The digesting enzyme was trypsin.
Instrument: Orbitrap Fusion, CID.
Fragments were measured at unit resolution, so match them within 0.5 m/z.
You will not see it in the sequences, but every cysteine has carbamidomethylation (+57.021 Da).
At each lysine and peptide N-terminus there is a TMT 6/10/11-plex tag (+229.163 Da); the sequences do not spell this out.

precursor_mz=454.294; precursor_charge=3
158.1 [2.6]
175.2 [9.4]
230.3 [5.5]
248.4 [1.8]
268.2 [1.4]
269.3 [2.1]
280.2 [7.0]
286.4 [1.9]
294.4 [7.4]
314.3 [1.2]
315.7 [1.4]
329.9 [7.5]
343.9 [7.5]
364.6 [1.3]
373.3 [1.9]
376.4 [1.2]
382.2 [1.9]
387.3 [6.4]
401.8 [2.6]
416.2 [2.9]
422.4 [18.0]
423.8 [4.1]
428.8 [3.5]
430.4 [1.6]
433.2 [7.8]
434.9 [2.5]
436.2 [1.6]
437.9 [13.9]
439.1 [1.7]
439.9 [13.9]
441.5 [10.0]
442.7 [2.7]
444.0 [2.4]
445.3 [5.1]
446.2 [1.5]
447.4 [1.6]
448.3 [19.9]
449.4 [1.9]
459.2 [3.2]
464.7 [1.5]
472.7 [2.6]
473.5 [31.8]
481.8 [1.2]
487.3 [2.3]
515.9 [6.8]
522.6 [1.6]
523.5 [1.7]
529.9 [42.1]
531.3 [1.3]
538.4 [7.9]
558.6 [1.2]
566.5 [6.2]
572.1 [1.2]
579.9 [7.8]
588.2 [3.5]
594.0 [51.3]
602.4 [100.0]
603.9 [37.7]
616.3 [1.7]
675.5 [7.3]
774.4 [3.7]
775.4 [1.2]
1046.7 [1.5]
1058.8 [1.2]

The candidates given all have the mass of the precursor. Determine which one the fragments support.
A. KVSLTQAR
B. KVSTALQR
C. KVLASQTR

Result: B, KVSTALQR. Count of matched b and y ions: 10 for A, 14 for B and 8 for C.

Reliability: 99%
Peak assignments:
mz,ion
175.2,y1
416.2,y3
487.3,y4
588.2,y5
675.5,y6
774.4,y7
343.9,b2^2
387.3,b3^2
437.9,b4^2
473.5,b5^2
529.9,b6^2
594.0,b7^2
158.1,y1-NH3
428.8,b4-H2O^2
448.3,prec-H2O^3
775.4,y7 M+1